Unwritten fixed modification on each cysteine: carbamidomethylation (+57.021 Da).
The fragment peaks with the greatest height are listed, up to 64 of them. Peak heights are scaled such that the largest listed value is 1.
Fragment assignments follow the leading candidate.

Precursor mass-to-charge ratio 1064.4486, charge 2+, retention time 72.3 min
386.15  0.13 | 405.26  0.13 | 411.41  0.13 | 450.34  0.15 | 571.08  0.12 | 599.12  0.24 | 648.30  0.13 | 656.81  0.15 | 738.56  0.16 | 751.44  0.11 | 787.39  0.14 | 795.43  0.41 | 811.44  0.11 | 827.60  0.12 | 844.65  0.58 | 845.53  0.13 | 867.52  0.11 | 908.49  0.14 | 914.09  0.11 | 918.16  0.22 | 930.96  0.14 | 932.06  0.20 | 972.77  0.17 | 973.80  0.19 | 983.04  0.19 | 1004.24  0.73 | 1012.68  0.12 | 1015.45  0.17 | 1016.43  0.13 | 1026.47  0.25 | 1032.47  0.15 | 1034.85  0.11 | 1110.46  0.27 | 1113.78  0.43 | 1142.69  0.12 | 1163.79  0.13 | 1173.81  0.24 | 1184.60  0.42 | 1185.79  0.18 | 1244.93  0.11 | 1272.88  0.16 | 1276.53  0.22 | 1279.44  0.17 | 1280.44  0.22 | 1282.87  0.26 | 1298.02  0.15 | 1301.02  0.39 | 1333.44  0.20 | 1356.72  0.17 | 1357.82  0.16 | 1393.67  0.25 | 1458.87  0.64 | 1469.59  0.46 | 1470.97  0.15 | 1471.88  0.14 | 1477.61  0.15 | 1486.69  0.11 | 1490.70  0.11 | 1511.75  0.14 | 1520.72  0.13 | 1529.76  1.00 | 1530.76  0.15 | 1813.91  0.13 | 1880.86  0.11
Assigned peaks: 411.41 = a3 | 599.12 = b4 | 795.43 = b6 | 914.09 = y16^2 | 1012.68 = y9 | 1015.45 = b8 | 1016.43 = b8 iso1 | 1113.78 = y10 | 1276.53 = y11 | 1333.44 = y12 | 1511.75 = y14-H2O | 1529.76 = y14 | 1530.76 = y14 iso1 | 1880.86 = b16
Top hit: [Formyl]-LCHCPVGYTGAFCDVDTK (prob. 0.80)

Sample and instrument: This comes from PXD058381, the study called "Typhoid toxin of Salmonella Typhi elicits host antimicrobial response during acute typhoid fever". This one is from Homo sapiens. Plasma immunodepleted of 14 abundant proteins (MARS-14), acetone precipitated, S-Trap trypsin digestion; nanoLC (125 min gradient, C18) on Orbitrap Elite, label-free quantification with MaxQuant. Experimental condition: material: blood plasma, immunodepleted of 14 abundant proteins. Protein digestion was performed with trypsin. Mass spectrometer: LTQ Orbitrap Elite. Fragmentation method: CID. Expect fragment mass errors of up to 0.5 m/z.